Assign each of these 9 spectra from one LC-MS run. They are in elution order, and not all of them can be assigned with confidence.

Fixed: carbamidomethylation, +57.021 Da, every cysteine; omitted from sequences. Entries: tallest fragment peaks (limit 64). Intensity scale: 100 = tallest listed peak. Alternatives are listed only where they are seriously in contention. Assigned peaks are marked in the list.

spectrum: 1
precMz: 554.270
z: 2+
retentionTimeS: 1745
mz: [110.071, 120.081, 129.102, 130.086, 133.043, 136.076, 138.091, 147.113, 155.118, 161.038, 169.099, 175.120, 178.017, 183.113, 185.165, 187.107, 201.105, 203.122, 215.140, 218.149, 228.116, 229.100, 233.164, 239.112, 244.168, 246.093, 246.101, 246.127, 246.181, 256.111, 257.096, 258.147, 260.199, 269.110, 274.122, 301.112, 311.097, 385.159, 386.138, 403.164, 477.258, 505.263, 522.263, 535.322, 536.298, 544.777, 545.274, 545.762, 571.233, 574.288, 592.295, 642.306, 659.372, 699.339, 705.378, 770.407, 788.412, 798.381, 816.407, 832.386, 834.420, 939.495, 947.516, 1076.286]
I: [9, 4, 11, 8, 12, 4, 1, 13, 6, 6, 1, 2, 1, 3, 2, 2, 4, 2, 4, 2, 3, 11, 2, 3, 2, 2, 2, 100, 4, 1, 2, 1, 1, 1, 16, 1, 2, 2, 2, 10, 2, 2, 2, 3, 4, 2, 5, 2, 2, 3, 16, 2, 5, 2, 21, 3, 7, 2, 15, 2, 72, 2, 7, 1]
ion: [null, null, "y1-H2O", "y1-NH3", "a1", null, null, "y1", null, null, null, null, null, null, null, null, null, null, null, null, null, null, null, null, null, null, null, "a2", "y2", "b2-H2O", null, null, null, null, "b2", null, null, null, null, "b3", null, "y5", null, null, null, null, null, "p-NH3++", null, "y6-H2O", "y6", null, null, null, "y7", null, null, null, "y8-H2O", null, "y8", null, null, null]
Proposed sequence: CIELSSGS(fo)VK (0.40); alternatively CIELSS(fo)GSVK (0.40); alternatively CIELS(fo)SGSVK (0.10)
Too few site-determining ions to place the modification firmly.

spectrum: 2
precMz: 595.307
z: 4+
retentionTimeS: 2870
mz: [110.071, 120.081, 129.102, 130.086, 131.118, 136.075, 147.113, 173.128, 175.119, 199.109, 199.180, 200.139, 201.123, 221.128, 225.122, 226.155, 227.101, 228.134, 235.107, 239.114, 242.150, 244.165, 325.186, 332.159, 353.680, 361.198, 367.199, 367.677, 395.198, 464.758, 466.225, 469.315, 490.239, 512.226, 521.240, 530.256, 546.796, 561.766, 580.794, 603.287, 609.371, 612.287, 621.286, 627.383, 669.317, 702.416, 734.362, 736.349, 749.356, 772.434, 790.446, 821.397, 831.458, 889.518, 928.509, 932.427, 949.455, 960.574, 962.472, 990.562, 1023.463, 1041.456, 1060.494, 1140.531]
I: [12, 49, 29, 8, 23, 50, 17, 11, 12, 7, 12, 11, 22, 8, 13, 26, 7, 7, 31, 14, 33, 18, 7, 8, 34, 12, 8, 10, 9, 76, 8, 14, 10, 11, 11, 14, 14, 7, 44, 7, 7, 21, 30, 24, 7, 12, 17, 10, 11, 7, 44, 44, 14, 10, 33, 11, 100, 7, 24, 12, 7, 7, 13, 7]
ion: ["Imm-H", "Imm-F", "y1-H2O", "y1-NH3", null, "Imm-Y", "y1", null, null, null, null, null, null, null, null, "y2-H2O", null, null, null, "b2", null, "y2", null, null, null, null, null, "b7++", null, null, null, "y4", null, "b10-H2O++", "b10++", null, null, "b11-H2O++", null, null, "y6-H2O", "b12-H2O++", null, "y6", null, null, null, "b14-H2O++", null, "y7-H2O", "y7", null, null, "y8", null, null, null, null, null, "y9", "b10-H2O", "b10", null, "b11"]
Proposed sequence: THSVET(-h2o)PYGSVTFTVYGTPKPK (0.40); alternatively THS(-h2o)VETPYGSVTFTVYGTPKPK (0.20); alternatively THSVE(-h2o)TPYGSVTFTVYGTPKPK (0.15); alternatively THSVETPYGS(-h2o)VTFTVYGTPKPK (0.05); alternatively something else (0.20)
Too few site-determining ions to place the modification firmly.

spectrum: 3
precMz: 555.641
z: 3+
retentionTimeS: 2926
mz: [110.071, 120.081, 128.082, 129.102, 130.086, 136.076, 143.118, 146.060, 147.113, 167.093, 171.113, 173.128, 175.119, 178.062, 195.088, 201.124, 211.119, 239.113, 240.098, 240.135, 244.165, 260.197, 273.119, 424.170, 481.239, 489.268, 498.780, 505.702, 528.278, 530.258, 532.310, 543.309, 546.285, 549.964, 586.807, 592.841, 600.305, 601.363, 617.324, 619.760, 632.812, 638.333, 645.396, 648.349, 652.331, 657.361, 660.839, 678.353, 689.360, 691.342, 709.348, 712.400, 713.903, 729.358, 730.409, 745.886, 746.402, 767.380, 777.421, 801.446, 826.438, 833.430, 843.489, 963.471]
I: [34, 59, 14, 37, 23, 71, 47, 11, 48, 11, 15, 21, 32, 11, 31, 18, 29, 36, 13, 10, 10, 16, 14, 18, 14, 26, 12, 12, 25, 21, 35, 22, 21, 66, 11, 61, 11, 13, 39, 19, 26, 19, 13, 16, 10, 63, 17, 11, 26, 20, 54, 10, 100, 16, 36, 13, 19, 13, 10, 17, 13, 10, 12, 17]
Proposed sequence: no confident match

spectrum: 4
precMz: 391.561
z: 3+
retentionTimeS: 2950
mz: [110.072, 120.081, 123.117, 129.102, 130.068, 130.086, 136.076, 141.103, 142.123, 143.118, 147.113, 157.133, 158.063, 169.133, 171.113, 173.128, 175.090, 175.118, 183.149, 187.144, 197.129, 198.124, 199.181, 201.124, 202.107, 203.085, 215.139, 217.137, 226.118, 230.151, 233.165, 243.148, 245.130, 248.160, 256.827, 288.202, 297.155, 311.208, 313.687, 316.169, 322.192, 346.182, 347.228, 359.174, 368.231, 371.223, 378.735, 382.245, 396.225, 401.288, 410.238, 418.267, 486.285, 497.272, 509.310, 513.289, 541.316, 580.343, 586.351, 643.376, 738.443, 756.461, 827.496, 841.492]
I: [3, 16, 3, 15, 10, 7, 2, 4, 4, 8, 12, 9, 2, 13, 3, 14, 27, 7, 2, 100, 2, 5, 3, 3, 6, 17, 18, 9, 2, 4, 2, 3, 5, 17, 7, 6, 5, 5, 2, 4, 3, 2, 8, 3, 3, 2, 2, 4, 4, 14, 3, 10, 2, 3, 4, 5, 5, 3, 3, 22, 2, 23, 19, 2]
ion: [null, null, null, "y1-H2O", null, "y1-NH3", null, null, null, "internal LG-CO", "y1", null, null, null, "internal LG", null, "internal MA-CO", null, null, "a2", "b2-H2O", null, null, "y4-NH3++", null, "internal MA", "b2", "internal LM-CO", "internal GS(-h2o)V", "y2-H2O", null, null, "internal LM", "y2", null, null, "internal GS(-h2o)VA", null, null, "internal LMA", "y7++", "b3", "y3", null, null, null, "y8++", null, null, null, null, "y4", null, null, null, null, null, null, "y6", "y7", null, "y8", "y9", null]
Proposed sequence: TLMALGS(-h2o)VAVTK (0.85); alternatively something else (0.15)

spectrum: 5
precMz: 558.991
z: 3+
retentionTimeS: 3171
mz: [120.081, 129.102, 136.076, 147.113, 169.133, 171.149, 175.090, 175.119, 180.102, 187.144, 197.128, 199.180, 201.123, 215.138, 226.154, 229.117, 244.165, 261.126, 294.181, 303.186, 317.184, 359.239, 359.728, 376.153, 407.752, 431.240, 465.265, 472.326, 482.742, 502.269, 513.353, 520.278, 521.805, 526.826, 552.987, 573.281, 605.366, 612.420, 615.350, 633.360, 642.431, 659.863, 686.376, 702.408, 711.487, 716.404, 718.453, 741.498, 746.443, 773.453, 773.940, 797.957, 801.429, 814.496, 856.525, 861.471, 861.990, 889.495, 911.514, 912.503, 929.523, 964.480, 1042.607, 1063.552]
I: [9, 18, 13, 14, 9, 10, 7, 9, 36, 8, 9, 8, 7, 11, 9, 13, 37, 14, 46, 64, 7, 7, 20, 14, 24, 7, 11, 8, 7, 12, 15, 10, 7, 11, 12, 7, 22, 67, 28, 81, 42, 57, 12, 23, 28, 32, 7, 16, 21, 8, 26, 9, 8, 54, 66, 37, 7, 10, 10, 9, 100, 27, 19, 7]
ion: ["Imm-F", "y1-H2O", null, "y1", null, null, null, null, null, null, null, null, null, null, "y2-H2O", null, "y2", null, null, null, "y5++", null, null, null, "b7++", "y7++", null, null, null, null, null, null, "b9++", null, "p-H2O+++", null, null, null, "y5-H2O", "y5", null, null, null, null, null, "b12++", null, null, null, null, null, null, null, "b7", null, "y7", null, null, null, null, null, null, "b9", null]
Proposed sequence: LFQRVIGIN(deam)ELFPK (0.25); alternatively LFQRVIGN(deam)IELFPK (0.15); alternatively something else (0.60)
The peaks leave doubt about the order of one residue pair.

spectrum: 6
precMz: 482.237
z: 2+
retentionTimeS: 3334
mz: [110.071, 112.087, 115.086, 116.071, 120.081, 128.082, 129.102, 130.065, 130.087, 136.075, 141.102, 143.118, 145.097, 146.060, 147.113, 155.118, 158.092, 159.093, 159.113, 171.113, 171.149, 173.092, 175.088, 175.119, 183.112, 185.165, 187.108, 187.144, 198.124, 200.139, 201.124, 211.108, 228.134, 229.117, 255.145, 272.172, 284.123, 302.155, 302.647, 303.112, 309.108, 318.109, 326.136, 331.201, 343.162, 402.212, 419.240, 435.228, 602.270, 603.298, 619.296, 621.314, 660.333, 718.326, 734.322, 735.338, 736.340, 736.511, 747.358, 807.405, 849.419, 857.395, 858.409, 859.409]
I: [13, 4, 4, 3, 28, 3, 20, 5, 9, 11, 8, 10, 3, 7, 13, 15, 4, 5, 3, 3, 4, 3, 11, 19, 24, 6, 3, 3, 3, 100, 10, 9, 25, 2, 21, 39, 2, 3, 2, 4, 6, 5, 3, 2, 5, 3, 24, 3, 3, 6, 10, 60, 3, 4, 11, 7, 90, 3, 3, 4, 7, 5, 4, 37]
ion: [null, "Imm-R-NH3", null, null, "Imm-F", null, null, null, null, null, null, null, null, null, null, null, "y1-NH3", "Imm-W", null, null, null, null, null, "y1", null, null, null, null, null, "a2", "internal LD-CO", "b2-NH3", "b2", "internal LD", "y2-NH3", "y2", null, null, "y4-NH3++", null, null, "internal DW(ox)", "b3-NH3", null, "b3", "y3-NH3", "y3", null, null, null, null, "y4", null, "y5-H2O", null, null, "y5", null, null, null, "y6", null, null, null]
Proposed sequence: NLDW(ox)FPR (0.75); alternatively something else (0.25)

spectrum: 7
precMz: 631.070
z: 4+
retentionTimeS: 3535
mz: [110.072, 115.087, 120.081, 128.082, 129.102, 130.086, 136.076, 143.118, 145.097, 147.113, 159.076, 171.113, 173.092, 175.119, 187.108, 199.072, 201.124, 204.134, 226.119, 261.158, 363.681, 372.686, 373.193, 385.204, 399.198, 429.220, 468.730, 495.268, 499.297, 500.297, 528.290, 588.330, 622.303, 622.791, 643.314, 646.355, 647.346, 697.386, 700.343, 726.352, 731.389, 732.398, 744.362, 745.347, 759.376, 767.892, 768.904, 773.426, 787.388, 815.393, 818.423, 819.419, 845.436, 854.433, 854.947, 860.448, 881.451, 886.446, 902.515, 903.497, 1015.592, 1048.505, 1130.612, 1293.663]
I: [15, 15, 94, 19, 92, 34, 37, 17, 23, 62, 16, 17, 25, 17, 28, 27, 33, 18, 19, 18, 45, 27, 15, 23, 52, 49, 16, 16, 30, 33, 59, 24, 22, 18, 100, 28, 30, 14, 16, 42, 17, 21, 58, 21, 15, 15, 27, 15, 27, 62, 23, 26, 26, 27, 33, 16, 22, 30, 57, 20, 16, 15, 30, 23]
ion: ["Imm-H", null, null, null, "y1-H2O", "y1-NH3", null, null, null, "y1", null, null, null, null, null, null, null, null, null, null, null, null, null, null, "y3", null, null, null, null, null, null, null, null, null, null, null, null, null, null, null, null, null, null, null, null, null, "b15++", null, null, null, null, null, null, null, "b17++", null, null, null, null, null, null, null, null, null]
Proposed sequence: SSKDAVGQISVHVDITATPGTGDHK as its M+1 isotope (0.50); alternatively something else (0.50)

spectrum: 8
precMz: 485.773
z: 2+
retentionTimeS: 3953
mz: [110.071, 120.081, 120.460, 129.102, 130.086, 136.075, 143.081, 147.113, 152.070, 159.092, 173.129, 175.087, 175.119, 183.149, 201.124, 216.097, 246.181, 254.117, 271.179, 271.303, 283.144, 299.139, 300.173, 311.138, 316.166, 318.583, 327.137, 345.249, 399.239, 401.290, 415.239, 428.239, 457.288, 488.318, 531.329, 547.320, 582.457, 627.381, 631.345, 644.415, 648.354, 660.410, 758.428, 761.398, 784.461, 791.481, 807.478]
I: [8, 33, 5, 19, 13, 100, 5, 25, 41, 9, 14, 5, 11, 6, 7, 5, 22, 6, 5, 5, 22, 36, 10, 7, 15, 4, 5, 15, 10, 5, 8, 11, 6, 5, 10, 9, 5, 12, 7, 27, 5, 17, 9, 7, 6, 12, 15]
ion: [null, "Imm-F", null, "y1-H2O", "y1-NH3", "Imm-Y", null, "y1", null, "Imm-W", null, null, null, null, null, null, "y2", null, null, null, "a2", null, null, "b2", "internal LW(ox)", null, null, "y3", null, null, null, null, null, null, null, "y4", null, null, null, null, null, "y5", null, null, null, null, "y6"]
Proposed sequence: YFLW(ox)VVK (0.70); alternatively something else (0.30)

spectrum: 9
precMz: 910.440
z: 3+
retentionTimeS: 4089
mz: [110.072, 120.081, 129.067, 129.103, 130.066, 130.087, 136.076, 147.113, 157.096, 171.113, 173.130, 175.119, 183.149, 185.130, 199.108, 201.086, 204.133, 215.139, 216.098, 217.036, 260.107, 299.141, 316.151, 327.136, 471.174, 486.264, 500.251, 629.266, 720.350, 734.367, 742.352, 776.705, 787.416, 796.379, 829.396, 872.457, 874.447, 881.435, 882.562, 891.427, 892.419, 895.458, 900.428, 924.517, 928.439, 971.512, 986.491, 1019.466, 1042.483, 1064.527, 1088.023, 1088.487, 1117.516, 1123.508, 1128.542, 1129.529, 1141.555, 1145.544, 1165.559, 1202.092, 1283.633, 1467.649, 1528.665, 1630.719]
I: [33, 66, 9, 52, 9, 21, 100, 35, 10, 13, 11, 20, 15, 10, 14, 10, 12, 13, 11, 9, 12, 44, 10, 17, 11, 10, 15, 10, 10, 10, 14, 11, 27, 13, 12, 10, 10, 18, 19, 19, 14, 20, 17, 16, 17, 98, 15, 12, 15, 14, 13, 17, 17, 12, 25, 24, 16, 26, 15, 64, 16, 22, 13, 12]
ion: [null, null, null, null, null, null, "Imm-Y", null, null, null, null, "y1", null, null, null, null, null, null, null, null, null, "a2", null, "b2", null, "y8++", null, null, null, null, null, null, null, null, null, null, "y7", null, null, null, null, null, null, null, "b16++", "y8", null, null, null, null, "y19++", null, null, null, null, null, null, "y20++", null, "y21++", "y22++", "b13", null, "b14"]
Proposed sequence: YYLDS(fo)LDRIGAGDYQPTEQDILR (0.35); alternatively something else (0.65)

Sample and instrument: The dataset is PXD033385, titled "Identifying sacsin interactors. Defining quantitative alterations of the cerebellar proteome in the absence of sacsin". The study covers Homo sapiens and Mus musculus. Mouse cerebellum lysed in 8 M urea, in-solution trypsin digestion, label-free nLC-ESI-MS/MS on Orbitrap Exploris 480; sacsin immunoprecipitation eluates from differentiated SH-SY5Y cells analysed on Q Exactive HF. The sample: strain: C57BL/6; material: cerebellum; genotype: wild type; extract: whole tissue lysate (8 M urea); method: Orbitrap Exploris 480. Proteins were cut into peptides with trypsin. The fragments were produced by HCD.